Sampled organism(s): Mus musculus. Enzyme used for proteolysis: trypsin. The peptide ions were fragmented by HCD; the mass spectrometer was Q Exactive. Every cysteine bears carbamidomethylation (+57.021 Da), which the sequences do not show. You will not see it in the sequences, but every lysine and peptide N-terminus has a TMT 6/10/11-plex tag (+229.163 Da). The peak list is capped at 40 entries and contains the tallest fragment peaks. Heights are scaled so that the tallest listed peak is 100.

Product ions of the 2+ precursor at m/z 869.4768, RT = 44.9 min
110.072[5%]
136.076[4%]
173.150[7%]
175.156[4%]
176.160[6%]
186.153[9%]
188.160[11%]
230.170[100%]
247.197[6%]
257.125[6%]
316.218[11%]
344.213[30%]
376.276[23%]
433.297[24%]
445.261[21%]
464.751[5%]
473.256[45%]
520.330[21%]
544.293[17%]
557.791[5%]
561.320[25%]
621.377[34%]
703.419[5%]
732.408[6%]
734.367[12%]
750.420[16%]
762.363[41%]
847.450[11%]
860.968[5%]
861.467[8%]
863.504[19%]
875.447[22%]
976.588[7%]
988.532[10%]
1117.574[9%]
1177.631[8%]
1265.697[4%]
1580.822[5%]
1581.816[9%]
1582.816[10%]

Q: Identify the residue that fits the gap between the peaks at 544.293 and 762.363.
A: Observed 218.070, residue mass 218.069, matched to tryptophan (W) with dioxidation.

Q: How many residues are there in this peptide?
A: Residue count: 11.

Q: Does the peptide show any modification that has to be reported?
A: Yes. To report: dioxidation on W4.

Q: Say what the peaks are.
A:
| m/z | ion |
|---|---|
| 230.170 | intact tag |
| 316.218 | a1 |
| 344.213 | b1 |
| 376.276 | y1 |
| 433.297 | y2 |
| 445.261 | a2 |
| 473.256 | b2 |
| 520.330 | y3 |
| 544.293 | b3 |
| 621.377 | y4 |
| 732.408 | y5-H2O |
| 734.367 | a4 |
| 750.420 | y5 |
| 762.363 | b4 |
| 847.450 | a5 |
| 860.968 | prec-NH3^2 |
| 861.467 | prec-NH3^2 isotope |
| 863.504 | y6 |
| 875.447 | b5 |
| 976.588 | y7 |
| 988.532 | b6 |
| 1117.574 | b7 |
| 1177.631 | y8-NH3 |
| 1265.697 | y9 |

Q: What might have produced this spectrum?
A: NEAW[Dioxidation]ILETSGK [90%]

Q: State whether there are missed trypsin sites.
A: Zero.

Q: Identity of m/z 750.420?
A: What appears at m/z 750.420 is y5, namely the last 5 residues (ETSGK), charge 1+.

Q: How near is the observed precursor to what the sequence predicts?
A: The deviation from the calculated m/z of 869.4748 is +2.3 ppm.